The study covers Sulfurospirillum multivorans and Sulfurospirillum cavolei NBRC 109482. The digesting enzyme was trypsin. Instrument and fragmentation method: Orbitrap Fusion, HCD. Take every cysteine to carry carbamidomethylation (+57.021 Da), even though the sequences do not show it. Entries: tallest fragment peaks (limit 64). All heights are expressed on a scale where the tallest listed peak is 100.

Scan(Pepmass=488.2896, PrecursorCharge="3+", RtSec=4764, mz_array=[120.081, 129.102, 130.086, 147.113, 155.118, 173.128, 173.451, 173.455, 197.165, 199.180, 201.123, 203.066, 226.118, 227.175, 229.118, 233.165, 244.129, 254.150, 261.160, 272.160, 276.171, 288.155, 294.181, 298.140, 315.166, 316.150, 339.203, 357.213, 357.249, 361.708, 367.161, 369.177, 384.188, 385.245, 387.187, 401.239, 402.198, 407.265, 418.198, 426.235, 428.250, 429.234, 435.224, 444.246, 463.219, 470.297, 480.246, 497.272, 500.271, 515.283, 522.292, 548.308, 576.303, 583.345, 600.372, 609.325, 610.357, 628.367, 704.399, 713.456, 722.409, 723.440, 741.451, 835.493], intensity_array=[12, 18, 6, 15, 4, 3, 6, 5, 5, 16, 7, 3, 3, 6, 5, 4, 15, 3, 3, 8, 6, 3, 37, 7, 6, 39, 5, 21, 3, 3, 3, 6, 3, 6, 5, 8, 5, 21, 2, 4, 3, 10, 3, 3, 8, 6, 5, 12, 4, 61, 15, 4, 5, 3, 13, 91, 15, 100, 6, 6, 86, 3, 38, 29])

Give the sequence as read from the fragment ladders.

Precursor (3+) at m/z 488.2896: neutral mass 1461.847 Da.

For the y series, read from the C-terminus and start from water plus a proton (19.018):
y1 147.113: +128.095 = K
y2 294.181: +147.068 = F
y3 407.265: +113.084 = L/I
y4 522.292: +115.027 = D
y5 609.325: +87.033 = S
y6 722.409: +113.084 = L/I
y7 835.493: +113.084 = L/I
From the final y ion to the whole peptide (MH+): 627.36 = residues not identified by this step

b ions read from the N-terminal end; the starting point is a proton (1.007):
b2 244.129: +243.122 = a gap consistent with D + K, or R + S
b3 357.213: +113.084 = L/I
b4 444.246: +87.033 = S
b5 515.283: +71.037 = A
b6 628.367: +113.084 = L/I
b7 741.451: +113.084 = L/I

Combined: <gap 243.122>LSALLLSDLFK. These steps give only the mass of each gap. Mass does not tell L from I, so L stands for either.

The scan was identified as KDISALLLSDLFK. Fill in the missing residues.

243.122 = KD (calculated 243.122)
The peptide's calculated mass is 1461.844 Da.

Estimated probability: 99%
Peak identities:
ion	m/z
b_6	628.367
y_5	609.325
y_6	722.409
b_5	515.283
DIS internal	316.150
b_7	741.451
y_2	294.181
y_7	835.493
b_3	357.213
y_3	407.265
y_1-H2O	129.102
LL-CO internal	199.180
y_1	147.113
b_2	244.129
y_4	522.292
a_6	600.372
b_5-H2O	497.272
imm(F)	120.081
LLSD internal	429.234
SDLF internal	463.219
ISA internal	272.160
IS internal	201.123
DIS-H2O internal	298.140
a_7	713.456
y_6-H2O	704.399
y_1-NH3	130.086
y_2-H2O	276.171
ISAL internal	385.245
LL internal	227.175
b_3-H2O	339.203
DISA internal	387.187
DI internal	229.118
b_4-H2O	426.235
LF-CO internal	233.165
b_4	444.246
ISA-H2O internal	254.150
IS-CO internal	173.128
y_6(2+)	361.708
b_2-H2O	226.118
LF internal	261.160
b_7-H2O	723.440
SD internal	203.066